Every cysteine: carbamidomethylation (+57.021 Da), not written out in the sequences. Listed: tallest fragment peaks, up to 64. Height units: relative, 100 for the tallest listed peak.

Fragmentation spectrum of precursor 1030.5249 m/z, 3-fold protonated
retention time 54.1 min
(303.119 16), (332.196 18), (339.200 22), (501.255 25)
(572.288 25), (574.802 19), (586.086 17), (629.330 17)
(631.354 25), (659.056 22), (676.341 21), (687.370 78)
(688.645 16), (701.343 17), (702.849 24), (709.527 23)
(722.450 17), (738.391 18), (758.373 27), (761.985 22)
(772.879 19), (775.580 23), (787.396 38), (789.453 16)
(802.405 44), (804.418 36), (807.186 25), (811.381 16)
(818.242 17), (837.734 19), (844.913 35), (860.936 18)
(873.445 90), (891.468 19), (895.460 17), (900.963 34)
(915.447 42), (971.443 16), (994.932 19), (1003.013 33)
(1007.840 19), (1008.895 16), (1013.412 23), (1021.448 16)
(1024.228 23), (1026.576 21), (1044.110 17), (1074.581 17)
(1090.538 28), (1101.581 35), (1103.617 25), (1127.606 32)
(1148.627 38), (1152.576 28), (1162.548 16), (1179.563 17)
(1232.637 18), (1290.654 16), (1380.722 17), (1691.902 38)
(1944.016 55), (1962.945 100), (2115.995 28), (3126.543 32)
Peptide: TLSEQNIELVYGGANVGLMGAVADGALNAGGK
Assignment confidence: 0.90
Other contenders: none close
Molecular formula: C132H217N37O46S
Intensity explained: 27%
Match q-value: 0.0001
Protein match: Cytokinin riboside 5'-monophosphate phosphoribohydrolase (Fjoh_4702, A5FAR5)
Residues: 28-59
Organism: Flavobacterium johnsoniae
Precursor neutral mass: 3088.553 Da
Fragment assignments:
- 332.196: y4+
- 687.370: y8+
- 802.405: y9+
- 873.445: y10+
- 891.468: y21-H2O++
- 915.447: b8+
- 1127.606: b10+
- 1152.576: y25++
- 1290.654: b11+
- 1962.945: y22+

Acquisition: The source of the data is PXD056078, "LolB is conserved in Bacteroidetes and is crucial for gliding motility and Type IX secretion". The sample material stems from Flavobacterium johnsoniae. The protease here was trypsin. Instrument for these spectra: timsTOF Pro.